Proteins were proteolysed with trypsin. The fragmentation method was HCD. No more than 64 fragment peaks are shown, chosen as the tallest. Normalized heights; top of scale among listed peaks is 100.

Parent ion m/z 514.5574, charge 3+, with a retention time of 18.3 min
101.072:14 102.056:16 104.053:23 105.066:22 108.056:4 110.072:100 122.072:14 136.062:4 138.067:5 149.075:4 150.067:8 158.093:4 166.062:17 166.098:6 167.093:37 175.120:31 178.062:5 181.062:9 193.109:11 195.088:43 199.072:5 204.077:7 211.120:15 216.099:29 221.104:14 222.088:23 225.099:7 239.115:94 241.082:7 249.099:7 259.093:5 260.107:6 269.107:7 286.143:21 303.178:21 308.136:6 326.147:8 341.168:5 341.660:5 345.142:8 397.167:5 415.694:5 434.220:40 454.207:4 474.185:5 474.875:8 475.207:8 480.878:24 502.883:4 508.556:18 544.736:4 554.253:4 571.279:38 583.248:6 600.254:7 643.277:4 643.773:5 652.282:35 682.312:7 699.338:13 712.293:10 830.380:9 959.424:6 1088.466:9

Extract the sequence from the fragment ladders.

The neutral mass is 1540.650 Da for the 3+ precursor at m/z 514.5574.

The y series goes from the C-terminus, and its starting value is water plus a proton (19.018):
y1 175.120: +156.102 = R
y2 303.178: +128.058 = Q
y3 434.220: +131.042 = M
y4 571.279: +137.059 = H
y5 699.338: +128.059 = Q
y6 830.380: +131.042 = M
y7 959.424: +129.044 = E
y8 1088.466: +129.042 = E
Whole peptide (MH+) minus the last y ion: 453.19 = an unassigned stretch

b series, reading in from the N-terminus, initial value a proton (1.007):
b2 239.115: +238.108 = perhaps H + T (order unknown)
b3 326.147: +87.032 = S
b4 454.207: +128.060 = Q
b5 583.248: +129.041 = E
b6 712.293: +129.045 = E

So far the sequence reads [238.108]SQEEMQHMQR, with masses in place of the unread parts.

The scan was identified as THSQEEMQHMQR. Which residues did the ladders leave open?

- TH: calculated 238.107, observed 238.108
Total: 1540.651 Da calculated, 1540.650 Da from the precursor.

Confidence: strong
What each peak is: 175.120 [y1+ +R], 303.178 [y2+ +Q], 434.220 [y3+ +M], 571.279 [y4+ +H], 286.143 [y4++], 699.338 [y5+ +Q], 830.380 [y6+ +M], 415.694 [y6++], 959.424 [y7+ +E], 1088.466 [y8+ +E], 544.736 [y8++], 652.282 [y10++ +SQ], 480.878 [y11+++ +H], 239.115 [b2+ +TH], 326.147 [b3+ +S], 454.207 [b4+ +Q], 583.248 [b5+ +E], 712.293 [b6+ +E], 158.093 [y1-NH3+], 554.253 [y4-NH3+], 682.312 [y5-NH3+], 341.660 [y5-NH3++], 600.254 [y9-NH3++], 643.277 [y10-H2O++], 643.773 [y10-NH3++], 221.104 [b2-H2O+], 308.136 [b3-H2O+], 211.120 [a2+], 508.556 [precursor-H2O+++], 216.099 [int SQ], 225.099 [int HS], 241.082 [int EE-H2O], 259.093 [int EE], 260.107 [int MQ], 269.107 [int HM], 345.142 [int SQE], 397.167 [int MQH], 474.185 [int SQEE], 101.072 [imm Q], 102.056 [imm E], 104.053 [imm M], 110.072 [imm H]